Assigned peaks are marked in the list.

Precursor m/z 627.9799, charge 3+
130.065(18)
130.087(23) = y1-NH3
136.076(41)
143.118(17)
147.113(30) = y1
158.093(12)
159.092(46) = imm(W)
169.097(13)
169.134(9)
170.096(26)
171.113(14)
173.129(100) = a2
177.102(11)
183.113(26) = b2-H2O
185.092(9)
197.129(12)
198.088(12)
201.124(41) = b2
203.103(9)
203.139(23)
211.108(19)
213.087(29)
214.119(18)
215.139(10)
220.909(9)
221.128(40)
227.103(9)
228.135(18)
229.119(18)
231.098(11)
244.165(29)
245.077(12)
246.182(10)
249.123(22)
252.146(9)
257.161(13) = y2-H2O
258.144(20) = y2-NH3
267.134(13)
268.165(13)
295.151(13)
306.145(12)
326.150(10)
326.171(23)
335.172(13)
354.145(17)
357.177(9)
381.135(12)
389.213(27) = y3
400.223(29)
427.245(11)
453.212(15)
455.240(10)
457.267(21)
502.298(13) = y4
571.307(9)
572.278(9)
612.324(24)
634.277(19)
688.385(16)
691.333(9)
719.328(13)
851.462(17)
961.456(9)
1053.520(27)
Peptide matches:
- VTSM(+15.99)LTITESDWLNQK, good
Matched intensity: 28%
Cleavages seen: 4 of 15
Taxon: Equus caballus
Measured neutral mass: 1880.918 Da
Order taken from the database: V1-T2, S3-W12, N14-Q15

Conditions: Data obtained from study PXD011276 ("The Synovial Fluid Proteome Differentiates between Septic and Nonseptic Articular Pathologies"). Organism(s): Equus caballus. Recorded for this sample: material: synovial fluid; health: osteoarthritis; extract: ProteoMiner low-abundance protein enrichment, on-bead tryptic digest. Digestion was done with trypsin. Spectrometer: Q Exactive.